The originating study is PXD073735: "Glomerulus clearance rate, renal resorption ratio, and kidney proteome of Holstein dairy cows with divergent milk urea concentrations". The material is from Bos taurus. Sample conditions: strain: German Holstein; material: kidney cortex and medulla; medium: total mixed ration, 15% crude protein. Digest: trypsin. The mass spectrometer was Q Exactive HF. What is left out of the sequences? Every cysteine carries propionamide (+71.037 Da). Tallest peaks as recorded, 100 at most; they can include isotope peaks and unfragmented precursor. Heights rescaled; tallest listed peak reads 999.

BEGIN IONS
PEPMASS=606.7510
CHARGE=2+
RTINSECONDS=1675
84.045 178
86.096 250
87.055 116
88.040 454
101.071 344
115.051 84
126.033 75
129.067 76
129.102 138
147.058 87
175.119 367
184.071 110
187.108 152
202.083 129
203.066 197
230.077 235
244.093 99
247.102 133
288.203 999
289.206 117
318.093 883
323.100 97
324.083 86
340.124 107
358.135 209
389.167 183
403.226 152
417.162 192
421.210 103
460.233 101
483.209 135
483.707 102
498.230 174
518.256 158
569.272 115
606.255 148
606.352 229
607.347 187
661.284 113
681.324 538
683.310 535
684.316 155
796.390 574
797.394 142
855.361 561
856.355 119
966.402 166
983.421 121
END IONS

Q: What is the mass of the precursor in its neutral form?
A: Subtract 1.00728 from the m/z and multiply the result by 2: 1211.487 Da.

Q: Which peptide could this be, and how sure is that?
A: NDQCYDDIR
Assignment confidence: secure, 99%

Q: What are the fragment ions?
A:
mz,ion
288.20,y2
855.36,y6
681.32,y5
88.04,Imm-D
175.12,y1
101.07,Imm-Q
86.10,Imm-L/I
230.08,b2
358.14,b3
84.05,Imm-Q-NH3
966.40,y7-NH3
518.26,y4
403.23,y3
483.21,y7-H2O++
202.08,a2
983.42,y7
289.21,y2 isotope
87.06,a1
340.12,b3-H2O
483.71,y7-H2O++ isotope
244.09,int(DQ)